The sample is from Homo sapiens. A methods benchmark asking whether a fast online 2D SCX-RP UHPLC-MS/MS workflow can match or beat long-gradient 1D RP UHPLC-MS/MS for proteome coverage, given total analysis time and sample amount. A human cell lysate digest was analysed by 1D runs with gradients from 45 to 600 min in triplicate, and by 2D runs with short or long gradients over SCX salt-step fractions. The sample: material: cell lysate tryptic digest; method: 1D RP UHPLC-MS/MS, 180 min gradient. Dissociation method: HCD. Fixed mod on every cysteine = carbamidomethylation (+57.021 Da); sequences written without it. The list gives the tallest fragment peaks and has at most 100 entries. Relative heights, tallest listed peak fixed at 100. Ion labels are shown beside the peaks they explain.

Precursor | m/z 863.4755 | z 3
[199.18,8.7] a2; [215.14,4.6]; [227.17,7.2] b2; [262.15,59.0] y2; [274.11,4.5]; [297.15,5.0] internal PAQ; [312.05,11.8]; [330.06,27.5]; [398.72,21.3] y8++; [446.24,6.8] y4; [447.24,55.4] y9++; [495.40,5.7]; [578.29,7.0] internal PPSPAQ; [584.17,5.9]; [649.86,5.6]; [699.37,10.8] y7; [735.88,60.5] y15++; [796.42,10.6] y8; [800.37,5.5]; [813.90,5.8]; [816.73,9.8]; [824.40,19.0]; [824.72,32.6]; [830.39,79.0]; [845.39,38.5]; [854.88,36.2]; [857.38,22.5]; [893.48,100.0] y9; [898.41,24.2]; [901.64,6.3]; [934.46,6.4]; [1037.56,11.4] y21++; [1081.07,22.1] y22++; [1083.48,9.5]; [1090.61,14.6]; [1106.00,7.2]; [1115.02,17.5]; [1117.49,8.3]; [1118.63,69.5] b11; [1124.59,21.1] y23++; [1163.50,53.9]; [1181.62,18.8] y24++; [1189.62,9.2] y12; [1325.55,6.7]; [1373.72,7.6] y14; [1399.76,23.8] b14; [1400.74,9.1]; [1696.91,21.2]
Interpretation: IINSSGPRPPVPPSPAQPPPGVSPSR
Estimated confidence: 0.90
Molecular formula: C115H186N34O34 | Theoretical neutral mass: 2587.3871 Da | Precursor mass error: +6.8 ppm | Explained intensity: 52% | Bond coverage: 12 of 25 | Species: Homo sapiens